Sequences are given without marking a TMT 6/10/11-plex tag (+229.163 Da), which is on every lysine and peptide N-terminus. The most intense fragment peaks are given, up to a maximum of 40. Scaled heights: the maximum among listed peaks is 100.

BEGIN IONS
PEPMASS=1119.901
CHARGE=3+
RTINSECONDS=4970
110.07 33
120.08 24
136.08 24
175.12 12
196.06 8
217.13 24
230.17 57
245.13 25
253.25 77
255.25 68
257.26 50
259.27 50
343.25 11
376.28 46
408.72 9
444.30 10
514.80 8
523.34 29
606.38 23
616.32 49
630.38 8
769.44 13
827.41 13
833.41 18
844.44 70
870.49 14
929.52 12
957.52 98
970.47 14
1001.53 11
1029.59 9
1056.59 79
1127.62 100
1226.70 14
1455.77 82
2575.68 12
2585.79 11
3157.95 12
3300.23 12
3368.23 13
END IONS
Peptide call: RDDVELVAVNDPFITTDYMTYM(ox)FK (50%); RDDVELVAVNDPFITTDYM(ox)TYMFK (40%)
The site of the modification is ambiguous.
Precursor neutral mass: 3356.681 Da
Peak labels, assuming the first:
- 376.28: y1
- 523.34: y2
- 616.32: b3
- 844.44: b5
- 957.52: b6
- 1056.59: b7
- 1127.62: b8
- 1226.70: b9
- 1455.77: b11
- 606.38: y3-CH4SO
- 769.44: y4-CH4SO
- 870.49: y5-CH4SO
- 1001.53: y6-CH4SO
- 827.41: b5-NH3
- 929.52: a6
- 217.13: int PF-CO
- 245.13: int PF
- 120.08: imm F
- 136.08: imm Y
- 230.17: tag ion

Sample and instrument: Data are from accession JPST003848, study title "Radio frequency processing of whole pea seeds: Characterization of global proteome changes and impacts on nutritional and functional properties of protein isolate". Organism(s): Lathyrus oleraceus subsp. oleraceus. Conditions of this sample: material: seed protein isolate. Protease used: trypsin. Instrument used: Q Exactive.